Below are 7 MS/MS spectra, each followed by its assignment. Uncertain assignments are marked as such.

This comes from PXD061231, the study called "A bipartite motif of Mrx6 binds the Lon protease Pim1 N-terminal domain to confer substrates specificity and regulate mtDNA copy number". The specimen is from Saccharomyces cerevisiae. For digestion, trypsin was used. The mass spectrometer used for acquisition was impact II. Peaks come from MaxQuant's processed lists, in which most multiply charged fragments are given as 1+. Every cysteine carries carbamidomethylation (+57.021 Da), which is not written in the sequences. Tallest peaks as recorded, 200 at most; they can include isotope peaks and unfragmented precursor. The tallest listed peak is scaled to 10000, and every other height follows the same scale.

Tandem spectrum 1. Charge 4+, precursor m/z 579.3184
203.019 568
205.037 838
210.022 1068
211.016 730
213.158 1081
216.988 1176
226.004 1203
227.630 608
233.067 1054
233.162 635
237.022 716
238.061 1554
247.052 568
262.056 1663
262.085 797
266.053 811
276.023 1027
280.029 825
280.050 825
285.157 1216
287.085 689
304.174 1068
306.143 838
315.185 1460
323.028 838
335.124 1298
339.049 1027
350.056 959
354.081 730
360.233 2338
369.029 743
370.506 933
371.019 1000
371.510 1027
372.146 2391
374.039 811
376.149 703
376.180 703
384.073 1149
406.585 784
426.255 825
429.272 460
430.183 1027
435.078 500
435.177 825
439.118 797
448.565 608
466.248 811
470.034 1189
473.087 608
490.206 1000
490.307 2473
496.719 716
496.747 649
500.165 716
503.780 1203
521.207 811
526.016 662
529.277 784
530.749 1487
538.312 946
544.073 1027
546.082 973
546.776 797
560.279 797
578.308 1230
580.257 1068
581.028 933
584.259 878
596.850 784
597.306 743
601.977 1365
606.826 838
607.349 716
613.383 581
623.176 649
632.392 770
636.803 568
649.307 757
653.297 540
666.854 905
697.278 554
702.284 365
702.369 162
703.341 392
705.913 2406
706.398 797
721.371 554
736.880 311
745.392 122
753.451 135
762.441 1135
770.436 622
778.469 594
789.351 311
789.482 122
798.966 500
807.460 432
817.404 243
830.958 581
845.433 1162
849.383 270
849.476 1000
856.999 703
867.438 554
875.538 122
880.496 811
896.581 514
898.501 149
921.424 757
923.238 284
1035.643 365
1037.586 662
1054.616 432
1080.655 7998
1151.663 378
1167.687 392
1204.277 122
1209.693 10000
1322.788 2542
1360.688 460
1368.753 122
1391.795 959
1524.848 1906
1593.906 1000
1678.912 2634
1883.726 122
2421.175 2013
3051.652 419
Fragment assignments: 1209.69 y10, 1080.66 y9, 1678.91 y15-17, 1322.79 y11, 490.31 y8^2, 360.23 b3, 762.44 y13^2, 213.16 b2, 1391.80 y12-18, 596.85 y10-17^2, 702.37 b6-18
Putative IDs:
  VLFVCTANSLETIPRPLLDR (highly likely, 90%)
Formula: C103H172N28O30S | From protein: Lon protease homolog, mitochondrial (PIM1, P36775) | Protein's organism: Saccharomyces cerevisiae | Order taken from the database: V1-L2, V4-A7, N8-S9, I13-R20

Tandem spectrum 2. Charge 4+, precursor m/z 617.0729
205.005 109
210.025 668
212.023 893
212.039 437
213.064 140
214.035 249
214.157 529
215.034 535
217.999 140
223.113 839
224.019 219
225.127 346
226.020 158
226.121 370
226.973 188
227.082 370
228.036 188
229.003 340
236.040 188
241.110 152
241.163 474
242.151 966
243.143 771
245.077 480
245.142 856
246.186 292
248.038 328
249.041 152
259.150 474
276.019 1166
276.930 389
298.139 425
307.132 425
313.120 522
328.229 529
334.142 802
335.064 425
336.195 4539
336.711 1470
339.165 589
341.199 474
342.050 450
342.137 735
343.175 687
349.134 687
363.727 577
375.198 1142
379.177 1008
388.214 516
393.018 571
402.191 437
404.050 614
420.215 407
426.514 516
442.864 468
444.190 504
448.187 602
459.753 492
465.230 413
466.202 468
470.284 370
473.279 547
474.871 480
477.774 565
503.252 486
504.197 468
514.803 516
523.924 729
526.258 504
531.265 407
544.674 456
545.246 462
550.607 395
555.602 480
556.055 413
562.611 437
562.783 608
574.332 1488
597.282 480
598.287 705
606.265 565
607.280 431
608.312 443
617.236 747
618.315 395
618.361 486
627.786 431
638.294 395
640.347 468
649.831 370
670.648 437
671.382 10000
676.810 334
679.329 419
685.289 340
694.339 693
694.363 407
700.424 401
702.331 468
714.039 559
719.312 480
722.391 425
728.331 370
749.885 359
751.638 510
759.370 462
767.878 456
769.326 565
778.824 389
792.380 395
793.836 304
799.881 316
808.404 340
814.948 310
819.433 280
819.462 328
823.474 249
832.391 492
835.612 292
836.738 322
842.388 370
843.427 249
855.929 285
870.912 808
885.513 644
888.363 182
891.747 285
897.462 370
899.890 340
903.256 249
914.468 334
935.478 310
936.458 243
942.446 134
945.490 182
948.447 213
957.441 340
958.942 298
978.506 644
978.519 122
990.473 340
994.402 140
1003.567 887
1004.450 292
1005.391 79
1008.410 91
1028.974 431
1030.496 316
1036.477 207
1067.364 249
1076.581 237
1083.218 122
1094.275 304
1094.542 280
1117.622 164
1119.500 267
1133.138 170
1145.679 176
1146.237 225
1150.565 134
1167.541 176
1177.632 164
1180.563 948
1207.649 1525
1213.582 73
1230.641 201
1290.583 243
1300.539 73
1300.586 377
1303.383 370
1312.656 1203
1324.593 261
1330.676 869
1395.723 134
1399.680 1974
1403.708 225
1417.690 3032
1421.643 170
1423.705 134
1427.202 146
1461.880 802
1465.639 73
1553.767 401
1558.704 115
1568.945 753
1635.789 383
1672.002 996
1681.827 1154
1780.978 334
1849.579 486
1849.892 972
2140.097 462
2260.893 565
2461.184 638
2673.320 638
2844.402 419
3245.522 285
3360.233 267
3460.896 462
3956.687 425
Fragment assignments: 671.38 y6, 336.20 y6^2, 1417.69 b13, 1399.68 b13-18, 574.33 y5, 1312.66 b12-18, 1681.83 b15, 1330.68 b12, 243.14 b2, 343.18 y3-17, 885.51 y8, 473.28 y4, 832.39 b15-18^2, 503.25 b4, 465.23 b8-17^2, 531.27 b9^2, 694.36 y13-17^2, 226.12 b2-17
Putative IDs:
  KNPYSDLKDPATSYTLPTINAR (highly likely, 90%)
Formula: C109H173N29O36 | From protein: Exocyst complex component EXO84 (EXO84, P38261) | Protein's organism: Saccharomyces cerevisiae | Order taken from the database: K1-N2, P3-Y4, S5-D9, P10-T12, I19-R22

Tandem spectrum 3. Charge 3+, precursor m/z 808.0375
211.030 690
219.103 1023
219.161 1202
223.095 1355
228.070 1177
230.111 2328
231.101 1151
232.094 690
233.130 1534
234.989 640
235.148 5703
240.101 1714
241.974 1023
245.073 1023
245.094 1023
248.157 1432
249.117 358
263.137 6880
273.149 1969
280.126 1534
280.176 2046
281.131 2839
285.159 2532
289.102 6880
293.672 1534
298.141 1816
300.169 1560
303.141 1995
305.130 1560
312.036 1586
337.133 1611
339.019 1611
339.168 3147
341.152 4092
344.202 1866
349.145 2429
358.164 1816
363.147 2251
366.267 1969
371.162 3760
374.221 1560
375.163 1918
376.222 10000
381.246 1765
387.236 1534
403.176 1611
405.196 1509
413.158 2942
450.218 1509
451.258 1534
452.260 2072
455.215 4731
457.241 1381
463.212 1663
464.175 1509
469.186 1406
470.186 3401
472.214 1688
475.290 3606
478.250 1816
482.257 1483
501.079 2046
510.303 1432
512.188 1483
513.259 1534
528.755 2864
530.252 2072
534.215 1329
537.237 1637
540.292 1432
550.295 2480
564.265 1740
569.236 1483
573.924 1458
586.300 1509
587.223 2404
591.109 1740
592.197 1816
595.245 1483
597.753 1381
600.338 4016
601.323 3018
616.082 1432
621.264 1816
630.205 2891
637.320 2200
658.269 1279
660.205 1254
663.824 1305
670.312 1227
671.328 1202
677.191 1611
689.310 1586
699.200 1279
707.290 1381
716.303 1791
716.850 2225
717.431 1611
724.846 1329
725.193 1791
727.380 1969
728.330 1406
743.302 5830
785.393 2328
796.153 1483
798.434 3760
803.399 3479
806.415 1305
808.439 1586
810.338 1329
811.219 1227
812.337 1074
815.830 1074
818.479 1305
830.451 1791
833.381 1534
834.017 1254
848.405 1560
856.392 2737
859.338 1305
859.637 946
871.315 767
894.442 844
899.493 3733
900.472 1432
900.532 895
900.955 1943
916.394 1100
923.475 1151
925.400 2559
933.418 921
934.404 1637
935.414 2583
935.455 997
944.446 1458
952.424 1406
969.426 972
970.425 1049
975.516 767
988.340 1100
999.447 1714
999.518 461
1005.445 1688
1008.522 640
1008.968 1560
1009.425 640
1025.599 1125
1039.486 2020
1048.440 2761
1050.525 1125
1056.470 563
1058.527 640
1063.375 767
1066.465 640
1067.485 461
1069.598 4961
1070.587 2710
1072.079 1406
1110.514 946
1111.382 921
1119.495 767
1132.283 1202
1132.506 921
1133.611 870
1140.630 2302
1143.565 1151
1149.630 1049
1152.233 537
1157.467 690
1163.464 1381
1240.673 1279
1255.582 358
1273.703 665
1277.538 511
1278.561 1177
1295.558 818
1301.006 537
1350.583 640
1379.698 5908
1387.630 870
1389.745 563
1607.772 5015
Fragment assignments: 289.10 b2, 743.30 b6, 803.40 y7, 1048.44 y9-17, 856.39 b7, 925.40 b8-18, 785.39 y7-18, 1039.49 b9-17, 478.25 y4, 248.16 y2, 597.75 y10^2, 671.33 y6-18, 1278.56 y11-17, 1110.51 b10-17, 1295.56 y11, 1277.54 y11-18
Putative IDs:
  CQPDELISLATEMMNPNETTK (highly likely, 90%)
Formula: C99H164N26O38S3 | From protein: Small ribosomal subunit protein uS4m (NAM9, P27929) | Protein's organism: Saccharomyces cerevisiae | Order taken from the database: C1-Q2, P3-L6, S8-A10, E12-M14, N15-N17, E18-T19, T20-K21

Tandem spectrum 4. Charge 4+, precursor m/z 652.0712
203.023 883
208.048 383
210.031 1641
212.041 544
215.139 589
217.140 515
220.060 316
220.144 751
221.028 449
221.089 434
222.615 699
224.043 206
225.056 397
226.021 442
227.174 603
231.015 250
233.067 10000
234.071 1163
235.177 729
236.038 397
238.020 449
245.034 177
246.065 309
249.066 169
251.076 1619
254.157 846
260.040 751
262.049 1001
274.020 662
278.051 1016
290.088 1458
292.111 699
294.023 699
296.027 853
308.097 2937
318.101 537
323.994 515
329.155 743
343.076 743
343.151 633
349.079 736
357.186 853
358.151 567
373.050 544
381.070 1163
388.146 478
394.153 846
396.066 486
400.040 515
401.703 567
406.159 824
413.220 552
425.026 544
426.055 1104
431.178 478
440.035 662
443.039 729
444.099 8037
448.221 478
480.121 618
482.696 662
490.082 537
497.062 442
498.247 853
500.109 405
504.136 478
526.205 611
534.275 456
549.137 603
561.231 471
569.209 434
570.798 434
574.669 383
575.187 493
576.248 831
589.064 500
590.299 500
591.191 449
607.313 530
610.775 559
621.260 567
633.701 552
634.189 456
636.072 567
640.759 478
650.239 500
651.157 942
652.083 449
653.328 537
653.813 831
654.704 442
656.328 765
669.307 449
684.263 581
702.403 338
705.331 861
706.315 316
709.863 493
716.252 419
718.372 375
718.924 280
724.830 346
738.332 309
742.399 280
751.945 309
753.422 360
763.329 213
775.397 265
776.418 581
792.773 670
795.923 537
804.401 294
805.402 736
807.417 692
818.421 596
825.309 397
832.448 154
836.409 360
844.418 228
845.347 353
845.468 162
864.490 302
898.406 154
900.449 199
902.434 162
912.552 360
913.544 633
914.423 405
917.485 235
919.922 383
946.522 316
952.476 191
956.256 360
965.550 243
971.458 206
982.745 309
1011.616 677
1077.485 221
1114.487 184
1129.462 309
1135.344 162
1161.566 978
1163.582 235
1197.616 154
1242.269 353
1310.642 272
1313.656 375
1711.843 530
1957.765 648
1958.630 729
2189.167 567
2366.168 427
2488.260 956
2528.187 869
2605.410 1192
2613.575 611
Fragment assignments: 705.33 b6, 805.40 y7, 718.37 y6, 804.40 b7, 1310.64 y11, 917.49 b8, 1163.58 y10, 900.45 b8-17, 952.48 y8
Putative IDs:
  NLEYGQVLYSQFPNFSQTQVDK (about even, 60%)

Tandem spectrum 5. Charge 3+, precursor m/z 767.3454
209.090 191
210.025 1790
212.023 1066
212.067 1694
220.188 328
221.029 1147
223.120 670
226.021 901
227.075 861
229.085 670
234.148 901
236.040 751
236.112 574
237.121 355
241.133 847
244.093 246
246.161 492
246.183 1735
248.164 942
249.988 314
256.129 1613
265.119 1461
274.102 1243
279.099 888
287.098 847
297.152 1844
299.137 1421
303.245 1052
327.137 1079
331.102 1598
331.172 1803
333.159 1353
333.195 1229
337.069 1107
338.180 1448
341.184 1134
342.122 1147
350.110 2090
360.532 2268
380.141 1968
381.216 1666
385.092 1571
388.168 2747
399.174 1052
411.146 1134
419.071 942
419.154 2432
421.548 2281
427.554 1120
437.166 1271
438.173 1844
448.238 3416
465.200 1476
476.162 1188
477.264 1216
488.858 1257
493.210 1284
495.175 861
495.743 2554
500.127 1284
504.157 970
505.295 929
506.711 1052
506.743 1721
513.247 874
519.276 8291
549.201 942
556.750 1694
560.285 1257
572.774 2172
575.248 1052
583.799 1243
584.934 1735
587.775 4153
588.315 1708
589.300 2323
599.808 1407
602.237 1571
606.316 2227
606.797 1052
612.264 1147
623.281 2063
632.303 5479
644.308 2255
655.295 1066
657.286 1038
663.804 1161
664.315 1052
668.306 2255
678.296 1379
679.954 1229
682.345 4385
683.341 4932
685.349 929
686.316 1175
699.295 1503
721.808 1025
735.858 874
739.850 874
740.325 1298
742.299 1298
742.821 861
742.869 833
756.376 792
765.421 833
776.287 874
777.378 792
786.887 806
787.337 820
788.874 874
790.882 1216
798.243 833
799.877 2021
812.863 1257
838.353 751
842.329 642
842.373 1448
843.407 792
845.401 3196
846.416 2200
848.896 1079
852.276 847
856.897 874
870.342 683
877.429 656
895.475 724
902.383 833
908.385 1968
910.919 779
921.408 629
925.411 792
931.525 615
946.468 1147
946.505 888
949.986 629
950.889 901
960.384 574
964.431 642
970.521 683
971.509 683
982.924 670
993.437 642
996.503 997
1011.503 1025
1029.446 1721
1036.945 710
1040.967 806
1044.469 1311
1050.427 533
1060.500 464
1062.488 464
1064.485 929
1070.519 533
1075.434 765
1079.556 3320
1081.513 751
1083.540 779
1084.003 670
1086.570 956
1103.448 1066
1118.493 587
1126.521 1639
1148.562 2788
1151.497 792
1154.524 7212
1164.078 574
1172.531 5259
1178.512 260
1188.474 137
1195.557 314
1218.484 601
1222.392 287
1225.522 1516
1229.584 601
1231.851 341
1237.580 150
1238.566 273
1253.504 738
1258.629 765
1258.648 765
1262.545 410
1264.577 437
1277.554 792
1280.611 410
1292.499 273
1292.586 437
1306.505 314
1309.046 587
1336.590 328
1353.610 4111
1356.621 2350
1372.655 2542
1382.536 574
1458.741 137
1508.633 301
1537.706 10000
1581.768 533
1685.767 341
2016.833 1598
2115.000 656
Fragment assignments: 1079.56 y10-18, 799.88 y15^2, 599.81 y11^2, 790.88 y15-18^2, 996.50 y9, 1064.49 y20^2, 1581.77 y15-17
Putative IDs:
  GDVDEDAPSESTTNGGTPIFYK (about even, 60%)

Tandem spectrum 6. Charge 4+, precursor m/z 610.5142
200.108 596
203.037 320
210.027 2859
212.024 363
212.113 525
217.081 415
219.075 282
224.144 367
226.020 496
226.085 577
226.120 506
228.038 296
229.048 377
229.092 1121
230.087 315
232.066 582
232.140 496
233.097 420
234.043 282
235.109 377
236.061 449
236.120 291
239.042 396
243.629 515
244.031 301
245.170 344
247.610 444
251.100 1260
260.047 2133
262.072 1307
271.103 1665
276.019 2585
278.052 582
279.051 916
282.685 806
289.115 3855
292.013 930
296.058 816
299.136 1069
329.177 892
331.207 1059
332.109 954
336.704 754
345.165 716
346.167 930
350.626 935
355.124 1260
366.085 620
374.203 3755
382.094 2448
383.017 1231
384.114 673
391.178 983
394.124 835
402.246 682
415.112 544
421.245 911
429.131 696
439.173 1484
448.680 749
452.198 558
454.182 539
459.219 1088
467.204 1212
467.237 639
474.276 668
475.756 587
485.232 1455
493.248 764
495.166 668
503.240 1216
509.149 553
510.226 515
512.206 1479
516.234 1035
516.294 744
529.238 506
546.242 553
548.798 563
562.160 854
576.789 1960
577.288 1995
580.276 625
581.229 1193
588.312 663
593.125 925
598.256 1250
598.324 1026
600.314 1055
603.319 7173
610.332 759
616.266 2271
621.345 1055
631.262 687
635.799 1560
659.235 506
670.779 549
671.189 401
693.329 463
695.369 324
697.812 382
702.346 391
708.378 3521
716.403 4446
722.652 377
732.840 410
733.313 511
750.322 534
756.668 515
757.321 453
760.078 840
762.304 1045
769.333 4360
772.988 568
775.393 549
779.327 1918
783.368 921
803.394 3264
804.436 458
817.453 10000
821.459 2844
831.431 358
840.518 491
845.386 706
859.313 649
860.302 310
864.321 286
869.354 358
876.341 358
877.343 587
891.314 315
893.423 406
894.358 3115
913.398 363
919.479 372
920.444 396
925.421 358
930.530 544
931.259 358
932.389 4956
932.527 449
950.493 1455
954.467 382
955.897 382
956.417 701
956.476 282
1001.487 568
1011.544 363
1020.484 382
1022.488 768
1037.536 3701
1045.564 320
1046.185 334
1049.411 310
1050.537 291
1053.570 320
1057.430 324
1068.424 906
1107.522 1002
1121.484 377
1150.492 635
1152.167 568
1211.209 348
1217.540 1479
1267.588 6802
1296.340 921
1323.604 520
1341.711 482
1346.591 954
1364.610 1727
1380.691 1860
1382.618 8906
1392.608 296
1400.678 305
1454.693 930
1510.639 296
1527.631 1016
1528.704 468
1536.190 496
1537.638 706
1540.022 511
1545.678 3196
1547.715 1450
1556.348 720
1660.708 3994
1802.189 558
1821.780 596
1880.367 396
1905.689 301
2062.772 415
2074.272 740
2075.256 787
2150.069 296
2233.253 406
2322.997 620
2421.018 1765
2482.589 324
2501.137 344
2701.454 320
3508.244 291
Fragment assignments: 1382.62 y12, 1267.59 y11, 1660.71 y14, 1037.54 y9, 708.38 y6, 1545.68 y13, 894.36 b8, 821.46 y7, 616.27 b6, 577.29 y10^2 isotope, 576.79 y10^2, 779.33 b7, 1364.61 y12-18, 439.17 b8-17^2, 512.21 b5-17, 950.49 y8, 598.26 b6-18, 621.35 y5, 762.30 b7-17, 332.11 internal DSE, 394.12 internal DYD, 384.11 b4-17, 474.28 y4, 467.24 y8-17^2, 475.76 y8^2, 877.34 b8-17, 509.15 internal DYDD, 529.24 b5, 804.44 y7-17, 955.90 y16^2, 876.34 b8-18, 1057.43 b9
Putative IDs:
  DGNNKSYDYDDDSEISFRGNK (almost certain, 99%)
Formula: C101H147N29O42 | From protein: ATP-dependent RNA helicase MSS116, mitochondrial (MSS116, P15424) | Protein's organism: Saccharomyces cerevisiae | Order taken from the database: D1-K5, R18-K21

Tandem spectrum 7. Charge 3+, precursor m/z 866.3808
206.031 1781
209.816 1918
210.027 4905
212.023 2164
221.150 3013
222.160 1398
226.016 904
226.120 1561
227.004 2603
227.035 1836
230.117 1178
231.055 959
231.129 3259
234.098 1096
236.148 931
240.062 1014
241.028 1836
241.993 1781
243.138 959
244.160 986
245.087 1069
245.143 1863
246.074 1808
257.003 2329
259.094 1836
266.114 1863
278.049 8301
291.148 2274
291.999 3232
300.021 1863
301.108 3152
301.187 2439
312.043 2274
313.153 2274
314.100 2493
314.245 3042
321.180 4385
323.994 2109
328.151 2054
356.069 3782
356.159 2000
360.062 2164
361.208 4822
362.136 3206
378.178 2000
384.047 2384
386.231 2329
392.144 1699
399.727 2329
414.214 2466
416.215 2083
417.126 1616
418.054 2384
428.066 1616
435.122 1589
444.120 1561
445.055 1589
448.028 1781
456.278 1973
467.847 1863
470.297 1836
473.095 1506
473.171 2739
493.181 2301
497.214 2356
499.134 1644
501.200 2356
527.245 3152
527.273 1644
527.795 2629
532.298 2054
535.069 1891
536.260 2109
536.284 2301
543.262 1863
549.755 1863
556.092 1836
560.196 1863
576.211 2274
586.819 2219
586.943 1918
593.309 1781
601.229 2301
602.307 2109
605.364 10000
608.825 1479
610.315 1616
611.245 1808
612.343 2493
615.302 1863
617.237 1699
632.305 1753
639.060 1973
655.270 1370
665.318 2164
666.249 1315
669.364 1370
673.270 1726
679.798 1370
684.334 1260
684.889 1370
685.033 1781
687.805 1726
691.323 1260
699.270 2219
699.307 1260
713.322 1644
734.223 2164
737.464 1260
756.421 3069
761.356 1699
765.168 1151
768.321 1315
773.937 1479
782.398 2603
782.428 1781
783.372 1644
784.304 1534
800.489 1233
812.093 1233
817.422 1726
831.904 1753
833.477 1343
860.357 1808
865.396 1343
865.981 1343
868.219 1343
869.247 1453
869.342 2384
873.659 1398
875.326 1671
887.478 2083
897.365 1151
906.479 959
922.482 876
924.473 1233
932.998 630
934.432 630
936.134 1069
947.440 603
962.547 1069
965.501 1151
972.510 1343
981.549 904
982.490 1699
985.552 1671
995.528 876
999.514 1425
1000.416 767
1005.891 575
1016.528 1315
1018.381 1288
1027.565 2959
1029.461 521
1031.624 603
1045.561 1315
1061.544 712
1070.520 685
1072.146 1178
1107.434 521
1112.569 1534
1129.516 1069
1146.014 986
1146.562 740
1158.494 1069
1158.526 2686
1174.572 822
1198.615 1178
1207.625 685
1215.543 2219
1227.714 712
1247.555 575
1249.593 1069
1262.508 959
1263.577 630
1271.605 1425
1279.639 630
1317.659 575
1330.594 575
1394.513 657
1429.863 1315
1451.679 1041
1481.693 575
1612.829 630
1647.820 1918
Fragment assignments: 605.36 y5, 473.17 b5, 560.20 b6, 860.36 parent-18^3, 875.33 b9, 833.48 y7, 1317.66 y11-17
Putative IDs:
  DGGDQSVSESDADEGWEDIPVYVK (about even, 60%)